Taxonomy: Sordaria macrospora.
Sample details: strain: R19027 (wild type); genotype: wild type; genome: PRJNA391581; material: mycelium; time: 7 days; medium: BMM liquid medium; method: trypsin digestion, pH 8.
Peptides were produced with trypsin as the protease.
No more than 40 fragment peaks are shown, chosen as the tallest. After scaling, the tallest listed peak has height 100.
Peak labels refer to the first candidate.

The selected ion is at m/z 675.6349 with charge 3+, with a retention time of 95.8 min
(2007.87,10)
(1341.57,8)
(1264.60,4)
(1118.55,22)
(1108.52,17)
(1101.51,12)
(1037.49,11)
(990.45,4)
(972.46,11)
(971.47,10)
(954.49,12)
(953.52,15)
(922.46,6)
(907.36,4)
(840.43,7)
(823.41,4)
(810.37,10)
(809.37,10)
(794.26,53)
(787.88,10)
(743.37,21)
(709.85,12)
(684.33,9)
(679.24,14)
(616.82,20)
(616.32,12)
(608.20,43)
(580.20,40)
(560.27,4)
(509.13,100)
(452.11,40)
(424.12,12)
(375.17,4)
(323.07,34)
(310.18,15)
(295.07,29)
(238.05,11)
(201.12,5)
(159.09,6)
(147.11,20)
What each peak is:
- y1, 147.11
- a2, 238.05
- a3, 295.07
- y2, 310.18
- b3, 323.07
- internal PYN, 375.17
- a4, 424.12
- b4, 452.11
- b5, 509.13
- a6, 580.20
- b6, 608.20
- y9++, 616.32
- b7, 679.24
- y5, 684.33
- b8, 794.26
- y6-NH3, 823.41
- y6, 840.43
- b9, 907.36
- y7, 971.47
- y8-NH3, 1101.51
- y8, 1118.55
- b12, 1341.57
Candidates:
* NC[+47.9847]GEGVADIFMRPYNYK - very likely, 85%
* other - long shot, 15%
Calculated monoisotopic mass: 2023.8768 Da
Precursor error: +3.0 ppm
Backbone bonds with an ion: 12 of 16
Precursor neutral mass: 2023.883 Da